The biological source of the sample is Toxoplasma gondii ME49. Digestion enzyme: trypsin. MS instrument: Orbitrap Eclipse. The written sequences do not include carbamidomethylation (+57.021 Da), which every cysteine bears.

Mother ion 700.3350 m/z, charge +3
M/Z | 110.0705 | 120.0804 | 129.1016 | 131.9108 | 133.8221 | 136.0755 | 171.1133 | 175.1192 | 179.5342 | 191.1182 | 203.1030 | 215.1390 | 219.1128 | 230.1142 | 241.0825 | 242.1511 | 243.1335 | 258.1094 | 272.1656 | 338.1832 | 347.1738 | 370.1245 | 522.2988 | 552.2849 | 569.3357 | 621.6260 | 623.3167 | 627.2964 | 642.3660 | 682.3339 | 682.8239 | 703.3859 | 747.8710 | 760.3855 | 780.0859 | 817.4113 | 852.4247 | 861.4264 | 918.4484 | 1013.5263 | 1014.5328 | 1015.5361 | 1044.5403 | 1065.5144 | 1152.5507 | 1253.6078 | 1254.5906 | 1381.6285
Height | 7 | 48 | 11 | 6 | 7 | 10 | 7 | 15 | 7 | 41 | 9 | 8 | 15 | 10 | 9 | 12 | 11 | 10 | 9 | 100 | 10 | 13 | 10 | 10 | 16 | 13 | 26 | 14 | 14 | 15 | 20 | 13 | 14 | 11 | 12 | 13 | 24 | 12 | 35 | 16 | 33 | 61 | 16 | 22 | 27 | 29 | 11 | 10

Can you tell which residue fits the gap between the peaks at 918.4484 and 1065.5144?
Here the gap is 147.0660, a match for phenylalanine (F) with its residue mass of 147.0684.

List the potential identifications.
{"AFQEELQTSFGTHAVDYR": 0.99}

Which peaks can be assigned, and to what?
y2+ 338.1832
imm F 120.0804
a2+ 191.1182
y8+ 918.4484
y11+ 1253.6078
y10+ 1152.5507
y5+ 623.3167
y9+ 1065.5144
y12-NH3++ 682.8239
b2+ 219.1128
y12-H2O++ 682.3339
y1+ 175.1192
y11++ 627.2964
y13++ 747.8710
LQ internal 242.1511
y7+ 861.4264
EL internal 243.1335
y6+ 760.3855
y4+ 552.2849
QT internal 230.1142
y12+ 1381.6285
QE internal 258.1094
b3+ 347.1738
imm Y 136.0755
EL-CO internal 215.1390
AV internal 171.1133
imm H 110.0705

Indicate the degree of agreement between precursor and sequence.
Theory gives m/z 700.3325; the error is then +3.6 ppm.